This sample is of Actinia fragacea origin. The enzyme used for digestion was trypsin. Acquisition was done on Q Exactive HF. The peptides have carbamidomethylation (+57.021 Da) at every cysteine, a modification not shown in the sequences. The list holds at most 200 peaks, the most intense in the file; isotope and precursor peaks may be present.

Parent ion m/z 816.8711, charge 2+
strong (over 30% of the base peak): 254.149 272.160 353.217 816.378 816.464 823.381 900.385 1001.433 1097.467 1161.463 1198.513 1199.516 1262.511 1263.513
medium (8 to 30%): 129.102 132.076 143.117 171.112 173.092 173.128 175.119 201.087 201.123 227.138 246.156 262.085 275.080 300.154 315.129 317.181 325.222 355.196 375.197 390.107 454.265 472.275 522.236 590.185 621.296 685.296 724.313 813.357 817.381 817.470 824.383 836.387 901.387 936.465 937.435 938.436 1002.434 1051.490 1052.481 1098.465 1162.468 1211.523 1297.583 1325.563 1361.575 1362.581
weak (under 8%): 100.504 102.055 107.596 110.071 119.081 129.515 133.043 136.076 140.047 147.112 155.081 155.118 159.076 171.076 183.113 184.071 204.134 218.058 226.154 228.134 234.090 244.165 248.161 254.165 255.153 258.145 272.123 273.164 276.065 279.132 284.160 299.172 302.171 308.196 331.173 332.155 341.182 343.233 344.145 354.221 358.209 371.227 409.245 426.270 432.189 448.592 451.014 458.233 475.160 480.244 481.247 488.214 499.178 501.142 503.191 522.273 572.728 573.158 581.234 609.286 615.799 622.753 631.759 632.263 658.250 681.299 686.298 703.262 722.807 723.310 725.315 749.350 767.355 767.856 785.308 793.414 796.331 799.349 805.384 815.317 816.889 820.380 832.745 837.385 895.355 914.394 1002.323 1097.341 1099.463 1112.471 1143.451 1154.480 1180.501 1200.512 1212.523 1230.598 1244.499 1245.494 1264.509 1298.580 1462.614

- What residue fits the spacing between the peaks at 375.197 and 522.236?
  The residue mass of methionine (M) with oxidation is 147.035, which matches the gap of 147.039.

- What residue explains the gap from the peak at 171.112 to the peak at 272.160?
  The two peaks differ by 101.048; this matches threonine (T), residue mass 101.048.

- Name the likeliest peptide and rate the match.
  GLTVTCTSQYM[Oxidation]EAR - 99%

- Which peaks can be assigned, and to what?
  102.055 = E immonium | 133.043 = C(cam) immonium | 136.076 = Y immonium | 143.117 = a2 | 171.112 = b2 | 173.092 = int(EA-CO) | 173.128 = int(TV-CO) | 175.119 = y1 | 183.113 = int(TV-H2O) | 201.087 = int(EA) | 201.123 = int(TV) | 234.090 = int(TC-CO) | 244.165 = a3 | 246.156 = y2 | 254.149 = b3-H2O | 255.153 = b3-H2O iso1 | 262.085 = int(TC) | 272.160 = b3 | 273.164 = b3 iso1 | 284.160 = int(TVT-H2O) | 302.171 = int(TVT) | 343.233 = a4 | 353.217 = b4-H2O | 354.221 = b4-H2O iso1 | 371.227 = b4 | 375.197 = y3 | 454.265 = b5-H2O | 458.233 = y4-CH4SO | 472.275 = b5 | 522.236 = y4 | 572.728 = y9-NH3(2+) | 581.234 = y9(2+) | 621.296 = y5-CH4SO | 622.753 = y10-H2O(2+) | 631.759 = y10(2+) | 632.263 = y10(2+) iso1 | 681.299 = y11(2+) | 685.296 = y5 | 686.298 = y5 iso1 | 722.807 = y12-H2O(2+) | 723.310 = y12-NH3(2+) | 749.350 = y6-CH4SO | 796.331 = y6-NH3 | 813.357 = y6 | 820.380 = b8 | 836.387 = y7-CH4SO | 837.385 = y7-CH4SO iso1 | 900.385 = y7 | 901.387 = y7 iso1 | 937.435 = y8-CH4SO | 938.436 = y8-CH4SO iso1 | 1001.433 = y8 | 1002.434 = y8 iso1 | 1097.467 = y9-CH4SO | 1098.465 = y9-CH4SO iso1 | 1099.463 = y9-CH4SO iso2 | 1143.451 = y9-H2O | 1161.463 = y9 | 1162.468 = y9 iso1 | 1198.513 = y10-CH4SO | 1199.516 = y10-CH4SO iso1 | 1200.512 = y10-CH4SO iso2 | 1244.499 = y10-H2O | 1245.494 = y10-H2O iso1 | 1262.511 = y10 | 1263.513 = y10 iso1 | 1264.509 = y10 iso2 | 1297.583 = y11-CH4SO | 1298.580 = y11-CH4SO iso1 | 1361.575 = y11 | 1362.581 = y11 iso1 | 1462.614 = y12

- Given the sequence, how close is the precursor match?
  Theory gives m/z 816.8714; the error is then -0.4 ppm.